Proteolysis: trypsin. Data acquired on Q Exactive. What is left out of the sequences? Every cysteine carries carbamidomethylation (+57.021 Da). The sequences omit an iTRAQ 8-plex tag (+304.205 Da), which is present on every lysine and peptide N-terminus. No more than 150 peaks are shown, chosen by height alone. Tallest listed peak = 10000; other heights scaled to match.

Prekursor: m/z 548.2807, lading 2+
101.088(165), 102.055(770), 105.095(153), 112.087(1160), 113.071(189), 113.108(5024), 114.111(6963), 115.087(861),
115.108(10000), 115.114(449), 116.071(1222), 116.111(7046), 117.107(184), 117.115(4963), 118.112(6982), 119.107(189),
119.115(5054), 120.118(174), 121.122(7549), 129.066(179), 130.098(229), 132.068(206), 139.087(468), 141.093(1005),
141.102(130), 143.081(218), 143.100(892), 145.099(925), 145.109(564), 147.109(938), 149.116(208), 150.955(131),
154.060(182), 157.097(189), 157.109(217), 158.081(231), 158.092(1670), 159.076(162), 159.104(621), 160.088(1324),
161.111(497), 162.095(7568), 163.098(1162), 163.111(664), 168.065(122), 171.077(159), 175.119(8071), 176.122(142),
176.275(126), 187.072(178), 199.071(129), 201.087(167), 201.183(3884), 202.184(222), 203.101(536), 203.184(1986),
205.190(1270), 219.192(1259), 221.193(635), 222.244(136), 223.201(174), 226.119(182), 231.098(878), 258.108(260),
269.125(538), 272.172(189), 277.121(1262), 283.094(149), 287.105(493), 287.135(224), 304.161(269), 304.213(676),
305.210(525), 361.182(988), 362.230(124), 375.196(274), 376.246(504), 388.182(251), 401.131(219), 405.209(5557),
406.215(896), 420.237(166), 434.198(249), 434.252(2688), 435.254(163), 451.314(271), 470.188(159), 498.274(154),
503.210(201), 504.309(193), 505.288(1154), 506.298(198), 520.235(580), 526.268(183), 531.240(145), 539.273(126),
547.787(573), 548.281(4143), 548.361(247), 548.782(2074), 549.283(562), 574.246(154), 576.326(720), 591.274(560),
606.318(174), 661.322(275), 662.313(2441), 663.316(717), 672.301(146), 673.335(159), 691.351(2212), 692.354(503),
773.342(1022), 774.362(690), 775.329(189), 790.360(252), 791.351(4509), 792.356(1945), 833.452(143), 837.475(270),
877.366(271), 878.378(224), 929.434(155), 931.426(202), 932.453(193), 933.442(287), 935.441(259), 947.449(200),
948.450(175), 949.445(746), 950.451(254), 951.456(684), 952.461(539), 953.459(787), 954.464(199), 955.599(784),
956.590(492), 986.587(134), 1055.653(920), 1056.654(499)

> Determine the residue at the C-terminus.
It is arginine (R).

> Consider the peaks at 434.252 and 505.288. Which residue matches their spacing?
The spacing comes out at 71.036. That corresponds to alanine (A), residue mass 71.037.

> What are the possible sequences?
  EAADTER | confident, 99%

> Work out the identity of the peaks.
102.055 is imm E, 112.087 is imm R-17, 113.108 is reporter ion, 114.111 is reporter ion, 115.108 is reporter ion, 115.114 is reporter ion, 116.111 is reporter ion, 117.107 is reporter ion, 117.115 is reporter ion, 118.112 is reporter ion, 119.107 is reporter ion, 119.115 is reporter ion, 120.118 is reporter ion, 121.122 is reporter ion, 157.109 is y1-18, 158.092 is y1-17, 175.119 is y1, 176.122 is y1 iso1, 258.108 is int. AAD, 287.135 is y2-17, 304.161 is y2, 305.210 is tag ion, 388.182 is y3-17, 405.209 is y3, 406.215 is y3 iso1, 434.252 is b1, 435.254 is b1 iso1, 503.210 is y4-17, 505.288 is b2, 520.235 is y4, 539.273 is precursor-18^2+, 548.281 is precursor^2+, 548.782 is precursor^2+ iso1, 549.283 is precursor^2+ iso2, 574.246 is y5-17, 576.326 is b3, 591.274 is y5, 662.313 is y6, 663.316 is y6 iso1, 673.335 is b4-18, 691.351 is b4, 692.354 is b4 iso1

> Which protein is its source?
Cytoskeleton-associated protein 4 (CKAP4, Q07065), residues 340 to 346.

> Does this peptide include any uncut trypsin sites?
No.